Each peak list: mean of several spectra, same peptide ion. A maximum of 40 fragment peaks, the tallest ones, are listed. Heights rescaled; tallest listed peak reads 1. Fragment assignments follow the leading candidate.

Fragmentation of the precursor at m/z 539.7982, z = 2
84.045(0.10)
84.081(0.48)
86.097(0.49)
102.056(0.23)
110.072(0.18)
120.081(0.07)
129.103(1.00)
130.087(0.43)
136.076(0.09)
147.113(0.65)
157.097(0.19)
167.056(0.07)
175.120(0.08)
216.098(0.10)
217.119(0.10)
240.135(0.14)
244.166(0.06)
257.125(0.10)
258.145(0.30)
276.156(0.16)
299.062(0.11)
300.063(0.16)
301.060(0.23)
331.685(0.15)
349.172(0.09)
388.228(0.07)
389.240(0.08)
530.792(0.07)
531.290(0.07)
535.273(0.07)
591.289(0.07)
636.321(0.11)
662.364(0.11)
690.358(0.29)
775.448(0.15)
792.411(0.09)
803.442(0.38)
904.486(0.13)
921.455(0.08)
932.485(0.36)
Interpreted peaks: y1 (147.113) | y2 (276.156) | y3 (389.240) | b2 (157.097) | b5 (591.289) | b6 (690.358) | b7 (803.442) | b8 (932.485) | y1-NH3 (130.087) | y2-H2O (258.145) | y7-H2O (904.486) | a2 (129.103) | a6 (662.364) | a7 (775.448) | prec-H2O 2+ (530.792) | prec-NH3 2+ (531.290) | E-H2O immonium (84.045) | K-NH3 immonium (84.081) | L/I immonium (86.097) | E immonium (102.056) | Y immonium (136.076)
Sequence: VGDRYVLEK
Confidence: confident
Close rivals: none found
Explained intensity: 74%
Protein's organism: Escherichia coli
Order not shown by the fragments: V1-G2, D3-Y5

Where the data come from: The specimen is from Escherichia coli. Precursor fragmentation: HCD.